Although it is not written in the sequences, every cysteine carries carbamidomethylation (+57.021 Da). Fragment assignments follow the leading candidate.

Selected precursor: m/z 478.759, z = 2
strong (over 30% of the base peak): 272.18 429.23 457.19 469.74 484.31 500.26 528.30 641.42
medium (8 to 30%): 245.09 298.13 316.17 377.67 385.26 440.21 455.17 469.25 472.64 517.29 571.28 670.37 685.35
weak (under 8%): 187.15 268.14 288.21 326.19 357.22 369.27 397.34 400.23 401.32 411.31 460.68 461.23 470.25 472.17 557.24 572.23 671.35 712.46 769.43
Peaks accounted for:
y2	272.18
a3	288.21
b3-18	298.13
b3	316.17
y7^2	377.67
y3	400.23
a4	401.32
b4-18	411.31
b4	429.23
y4-17	440.21
y4	457.19
parent-18^2	469.74
b5	500.26
y5	528.30
b6	557.24
y6	641.42
b7	685.35
Candidates, best first: {"DSLLAGQPR": 0.99}
Elemental formula: C40H69N13O14
Calculated mass: 955.5087 Da
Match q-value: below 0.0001

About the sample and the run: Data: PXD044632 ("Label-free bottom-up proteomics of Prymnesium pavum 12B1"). This sample is of Prymnesium parvum origin. Recorded for this sample: strain: 12B1; material: lyophilized cell pellet; extract: tryptic peptides (urea/SDS lysate). Digestion protease: trypsin. Recorded with CID fragmentation (instrument: Orbitrap Fusion). Fragments were measured at unit resolution, so match them within 0.5 m/z.